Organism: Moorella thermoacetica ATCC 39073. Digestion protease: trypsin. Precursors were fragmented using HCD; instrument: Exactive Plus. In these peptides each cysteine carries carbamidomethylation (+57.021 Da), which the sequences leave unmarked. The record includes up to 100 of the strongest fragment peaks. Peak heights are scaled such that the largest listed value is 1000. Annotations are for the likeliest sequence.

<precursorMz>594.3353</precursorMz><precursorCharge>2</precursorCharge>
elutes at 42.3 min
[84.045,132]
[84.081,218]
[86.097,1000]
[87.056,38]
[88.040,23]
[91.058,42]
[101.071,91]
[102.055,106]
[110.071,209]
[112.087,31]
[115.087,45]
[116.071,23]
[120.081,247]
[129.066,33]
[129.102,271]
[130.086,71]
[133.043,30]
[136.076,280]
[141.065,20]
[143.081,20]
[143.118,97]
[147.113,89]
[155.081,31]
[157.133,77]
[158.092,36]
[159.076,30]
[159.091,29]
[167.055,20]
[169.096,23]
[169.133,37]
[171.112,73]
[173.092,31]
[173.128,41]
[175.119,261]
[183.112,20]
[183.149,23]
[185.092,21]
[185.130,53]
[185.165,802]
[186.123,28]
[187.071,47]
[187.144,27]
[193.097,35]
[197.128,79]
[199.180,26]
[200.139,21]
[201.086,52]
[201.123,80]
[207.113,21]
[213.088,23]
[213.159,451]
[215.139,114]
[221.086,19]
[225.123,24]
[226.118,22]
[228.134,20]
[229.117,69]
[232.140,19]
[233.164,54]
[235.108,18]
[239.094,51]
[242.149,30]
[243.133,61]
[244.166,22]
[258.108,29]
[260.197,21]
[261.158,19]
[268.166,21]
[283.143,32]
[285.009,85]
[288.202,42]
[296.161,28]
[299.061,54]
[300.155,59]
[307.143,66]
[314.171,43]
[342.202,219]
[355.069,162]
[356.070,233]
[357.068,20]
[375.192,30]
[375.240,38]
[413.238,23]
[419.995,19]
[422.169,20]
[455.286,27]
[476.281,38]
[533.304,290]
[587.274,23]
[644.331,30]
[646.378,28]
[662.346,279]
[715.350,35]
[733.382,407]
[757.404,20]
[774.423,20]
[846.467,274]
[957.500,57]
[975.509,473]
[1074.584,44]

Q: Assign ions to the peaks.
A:
| m/z | ion |
|---|---|
| 175.119 | y1 |
| 288.202 | y2 |
| 476.281 | y4 |
| 533.304 | y5 |
| 662.346 | y6 |
| 733.382 | y7 |
| 846.467 | y8 |
| 975.509 | y9 |
| 1074.584 | y10 |
| 213.159 | b2 |
| 342.202 | b3 |
| 455.286 | b4 |
| 158.092 | y1-17 |
| 644.331 | y6-18 |
| 957.500 | y9-18 |
| 185.165 | a2 |
| 141.065 | internal GT-18 |
| 157.133 | internal LA-28 |
| 159.076 | internal GT |
| 173.092 | internal AE-28 |
| 173.128 | internal SI-28 |
| 183.112 | internal SI-18 |
| 185.130 | internal LA |
| 187.071 | internal EG |
| 201.086 | internal AE |
| 201.123 | internal SI |
| 215.139 | internal EL-28 |
| 225.123 | internal EL-18 |
| 229.117 | internal VE |
| 243.133 | internal EL |
| 258.108 | internal AEG |
| 296.161 | internal ELA-18 |
| 314.171 | internal ELA |
| 413.238 | internal VELA |
| 84.045 | imm(E-18) |
| 86.097 | imm(L/I) |
| 102.055 | imm(E) |
| 112.087 | imm(R-17) |

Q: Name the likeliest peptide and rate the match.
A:
  LVELAEGTSIR - near certain

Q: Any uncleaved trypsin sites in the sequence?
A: Missed sites: 0.

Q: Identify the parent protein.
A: Cytidylate kinase (cmk, Q2RIU5), residues 61 to 71; the same sequence is also encoded elsewhere (other genes: 1).

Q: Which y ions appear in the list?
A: y1, y2, y4, y5, y6, y7, y8, y9 and y10.